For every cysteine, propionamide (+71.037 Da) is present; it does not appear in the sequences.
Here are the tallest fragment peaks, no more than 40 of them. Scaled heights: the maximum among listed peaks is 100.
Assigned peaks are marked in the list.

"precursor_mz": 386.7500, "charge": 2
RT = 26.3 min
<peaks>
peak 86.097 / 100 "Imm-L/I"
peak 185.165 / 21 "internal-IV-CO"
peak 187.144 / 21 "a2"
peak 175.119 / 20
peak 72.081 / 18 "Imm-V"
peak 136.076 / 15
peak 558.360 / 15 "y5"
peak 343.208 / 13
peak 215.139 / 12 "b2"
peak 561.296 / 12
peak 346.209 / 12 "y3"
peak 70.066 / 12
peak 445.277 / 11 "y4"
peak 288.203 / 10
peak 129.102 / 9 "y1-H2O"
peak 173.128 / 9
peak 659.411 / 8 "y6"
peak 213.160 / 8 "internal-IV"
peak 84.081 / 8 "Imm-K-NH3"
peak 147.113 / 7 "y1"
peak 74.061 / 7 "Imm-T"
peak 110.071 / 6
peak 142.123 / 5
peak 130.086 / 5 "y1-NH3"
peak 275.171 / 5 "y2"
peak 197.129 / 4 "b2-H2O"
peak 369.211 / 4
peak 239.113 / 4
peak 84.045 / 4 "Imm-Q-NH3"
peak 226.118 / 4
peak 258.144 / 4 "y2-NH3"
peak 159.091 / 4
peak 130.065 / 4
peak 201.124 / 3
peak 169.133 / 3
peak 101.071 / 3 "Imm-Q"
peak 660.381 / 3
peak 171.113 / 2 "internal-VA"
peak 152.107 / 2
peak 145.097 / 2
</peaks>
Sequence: LTIVAQK
How sure: 0.99
Modified residues: none | Calculated monoisotopic mass: 771.4854 Da | Matched intensity: 68% | Bond coverage: 6 of 6 | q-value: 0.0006 | Precursor neutral mass: 771.485 Da | Stretches of unproven order: none

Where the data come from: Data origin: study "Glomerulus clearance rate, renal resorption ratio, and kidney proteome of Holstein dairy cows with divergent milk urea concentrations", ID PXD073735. Sample: Bos taurus. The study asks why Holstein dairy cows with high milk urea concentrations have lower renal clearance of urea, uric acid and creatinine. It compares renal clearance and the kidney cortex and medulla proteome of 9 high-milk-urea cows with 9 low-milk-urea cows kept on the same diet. Digestion was done with trypsin. The mass spectrometer used for acquisition was Q Exactive HF.